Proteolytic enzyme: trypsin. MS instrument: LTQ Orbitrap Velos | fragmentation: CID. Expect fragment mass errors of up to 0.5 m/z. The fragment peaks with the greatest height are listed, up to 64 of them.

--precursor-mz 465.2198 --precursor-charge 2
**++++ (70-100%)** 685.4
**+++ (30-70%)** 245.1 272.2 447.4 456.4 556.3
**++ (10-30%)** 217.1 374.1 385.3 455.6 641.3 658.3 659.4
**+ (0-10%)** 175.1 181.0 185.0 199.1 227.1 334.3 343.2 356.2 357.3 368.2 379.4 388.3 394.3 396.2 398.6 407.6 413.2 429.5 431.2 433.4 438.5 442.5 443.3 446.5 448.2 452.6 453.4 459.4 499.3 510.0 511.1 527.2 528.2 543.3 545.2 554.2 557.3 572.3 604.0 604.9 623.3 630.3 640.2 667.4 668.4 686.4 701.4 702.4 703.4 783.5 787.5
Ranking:
* DEEGNLPR (firm, 99%)
Modified residues: none
Chemical formula: C37H60N12O16
Calculated mass: 928.4250 Da
Matched intensity: 74%
Bonds covered: 6 of 7
Order not fixed by the main ion series: D1-E2
Identified fragments:
  685.4 y6+
  556.3 y5+
  272.2 y2+
  456.4 p-H2O++
  245.1 b2+
  658.3 b6+
  385.3 y3+
  374.1 b3+
  641.3 b6-NH3+
  217.1 a2+
  659.4 b6+ iso1
  499.3 y4+
  545.2 b5+
  686.4 y6+ iso1
  528.2 b5-NH3+
  431.2 b4+
  557.3 y5+ iso1
  356.2 b3-H2O+
  668.4 y6-NH3+
  343.2 y6++
  667.4 y6-H2O+
  527.2 b5-H2O+
  227.1 b2-H2O+
  175.1 y1+
  630.3 a6+